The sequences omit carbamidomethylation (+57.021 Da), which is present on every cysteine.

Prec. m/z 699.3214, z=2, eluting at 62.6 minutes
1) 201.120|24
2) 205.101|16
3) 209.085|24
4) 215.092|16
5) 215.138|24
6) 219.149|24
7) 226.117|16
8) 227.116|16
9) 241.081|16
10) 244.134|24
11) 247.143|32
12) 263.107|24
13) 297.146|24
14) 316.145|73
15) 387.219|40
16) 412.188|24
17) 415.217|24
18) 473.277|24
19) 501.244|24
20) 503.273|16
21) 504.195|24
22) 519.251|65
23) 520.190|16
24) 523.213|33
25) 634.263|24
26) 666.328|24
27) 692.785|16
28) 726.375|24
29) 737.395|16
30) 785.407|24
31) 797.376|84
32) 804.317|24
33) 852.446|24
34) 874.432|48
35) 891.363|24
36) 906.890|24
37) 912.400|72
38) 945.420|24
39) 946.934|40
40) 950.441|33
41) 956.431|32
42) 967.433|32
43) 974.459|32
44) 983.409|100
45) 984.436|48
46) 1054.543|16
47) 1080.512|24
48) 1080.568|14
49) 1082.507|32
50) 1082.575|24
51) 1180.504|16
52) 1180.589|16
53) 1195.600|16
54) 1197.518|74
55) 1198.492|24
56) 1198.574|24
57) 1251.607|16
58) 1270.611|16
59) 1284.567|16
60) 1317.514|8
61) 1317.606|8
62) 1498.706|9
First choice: SIDVADMFSEQR (99%)
Modifications: none | Chemical formula: C58H92N16O22S | Mass error: -0.7 ppm | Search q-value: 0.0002 | Precursor neutral mass: 1396.628 Da | Residues the ladder does not order: S1-I2, S9-R12
Annotation:
y4 519.25
y5 666.33
y6 797.38
y7 912.40
y8 983.41
y9 1082.51
y10 1197.52
b2 201.12
b3 316.15
b4 415.22
y4-H2O 501.24
y10-NH3 1180.50

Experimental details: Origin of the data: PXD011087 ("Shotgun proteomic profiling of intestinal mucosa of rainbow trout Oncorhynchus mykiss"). The sample was sourced from Oncorhynchus mykiss. Recorded for this sample: material: posterior intestinal mucosa; treatment: Yersinia ruckeri biotype 2 (A7959-11) bath exposure; time: 3 days post exposure; extract: FASP tryptic digest. Protease: trypsin. The data come from TripleTOF 5600.